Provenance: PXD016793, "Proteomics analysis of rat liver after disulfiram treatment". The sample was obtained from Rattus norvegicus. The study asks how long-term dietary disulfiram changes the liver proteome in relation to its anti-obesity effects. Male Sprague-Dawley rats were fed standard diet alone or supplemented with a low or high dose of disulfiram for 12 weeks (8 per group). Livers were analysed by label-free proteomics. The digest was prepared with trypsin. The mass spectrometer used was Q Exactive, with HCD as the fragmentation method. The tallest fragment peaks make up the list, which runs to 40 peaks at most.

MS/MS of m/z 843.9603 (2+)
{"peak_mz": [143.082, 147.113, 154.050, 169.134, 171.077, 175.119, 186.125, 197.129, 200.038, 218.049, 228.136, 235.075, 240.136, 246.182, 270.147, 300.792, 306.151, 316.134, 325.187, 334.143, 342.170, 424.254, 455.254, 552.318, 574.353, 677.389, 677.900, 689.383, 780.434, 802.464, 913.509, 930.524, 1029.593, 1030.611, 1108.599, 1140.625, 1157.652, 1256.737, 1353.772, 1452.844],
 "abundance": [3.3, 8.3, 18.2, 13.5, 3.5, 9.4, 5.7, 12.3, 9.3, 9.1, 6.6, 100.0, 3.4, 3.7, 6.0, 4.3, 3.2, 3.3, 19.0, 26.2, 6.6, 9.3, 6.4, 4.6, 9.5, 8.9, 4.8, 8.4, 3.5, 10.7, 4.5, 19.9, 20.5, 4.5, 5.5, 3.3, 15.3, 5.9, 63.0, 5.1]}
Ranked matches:
#1 SM[Oxidation]VPVQVQLDTQVVK (prob. 99%)
Mods: oxidation on M2
Formula: C73H127N19O24S
Precursor error: +2.3 ppm
Intensity explained: 78%
Protein match: Regulator of chromosome condensation 1 (Rcc1, A0A8I6AEW5)
Residues: 243-257
Organism: Rattus norvegicus
Neutral mass: 1685.906 Da
Order taken from the database: S1-M2, P4-V5, T11-V13
Ion assignments:
147.113 → y1
169.134 → VP-CO internal
171.077 → b2-CH4SO
197.129 → VP internal
228.136 → VQ internal
235.075 → b2
246.182 → y2
270.147 → b3-CH4SO
306.151 → a3
316.134 → b3-H2O
325.187 → PVQ internal
334.143 → b3
424.254 → VPVQ internal
574.353 → y5
677.389 → y12²⁺
689.383 → y6
802.464 → y7
930.524 → y8
1029.593 → y9
1140.625 → y10-NH3
1157.652 → y10
1353.772 → y12
1452.844 → y13